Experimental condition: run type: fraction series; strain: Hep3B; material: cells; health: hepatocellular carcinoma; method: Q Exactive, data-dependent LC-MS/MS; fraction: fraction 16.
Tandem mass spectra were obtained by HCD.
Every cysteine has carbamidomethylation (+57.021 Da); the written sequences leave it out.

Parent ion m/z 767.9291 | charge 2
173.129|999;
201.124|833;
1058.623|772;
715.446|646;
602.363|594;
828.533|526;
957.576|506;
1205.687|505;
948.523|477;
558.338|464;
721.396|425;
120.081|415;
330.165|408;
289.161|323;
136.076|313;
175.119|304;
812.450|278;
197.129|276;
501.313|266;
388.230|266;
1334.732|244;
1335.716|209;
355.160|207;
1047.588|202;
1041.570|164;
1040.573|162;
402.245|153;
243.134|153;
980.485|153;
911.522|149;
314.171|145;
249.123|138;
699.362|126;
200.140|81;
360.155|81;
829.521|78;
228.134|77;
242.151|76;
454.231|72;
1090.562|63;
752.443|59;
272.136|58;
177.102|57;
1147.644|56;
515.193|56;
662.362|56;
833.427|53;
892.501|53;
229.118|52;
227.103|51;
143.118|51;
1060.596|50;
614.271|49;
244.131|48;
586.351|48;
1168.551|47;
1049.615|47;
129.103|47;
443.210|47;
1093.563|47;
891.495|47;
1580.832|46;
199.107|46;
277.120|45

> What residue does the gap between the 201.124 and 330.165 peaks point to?
Delta = 129.041; match: glutamate (E) (residue mass 129.043).

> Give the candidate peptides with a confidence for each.
SLEFTELLTLVNR 99%

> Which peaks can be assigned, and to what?
| m/z | ion |
|---|---|
| 173.13 | a(2) |
| 201.12 | b(2) |
| 1058.62 | y(9) |
| 715.45 | y(6) |
| 602.36 | y(5) |
| 828.53 | y(7) |
| 957.58 | y(8) |
| 1205.69 | y(10) |
| 120.08 | Imm-F |
| 330.17 | b(3) |
| 289.16 | y(2) |
| 175.12 | y(1) |
| 501.31 | y(4) |
| 388.23 | y(3) |
| 1334.73 | y(11) |
| 243.13 | internal LE |
| 249.12 | internal FT |
| 272.14 | y(2)-NH3 |
| 277.12 | internal EF |

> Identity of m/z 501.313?
The peak at m/z 501.313 belongs to y(4), i.e. the last 4 residues (LVNR), charge 1+.

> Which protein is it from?
Caspase-6 (CASP6, P55212), residues 242 to 254.

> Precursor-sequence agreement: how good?
m/z calculated: 767.9274. Resulting error: +2.2 ppm.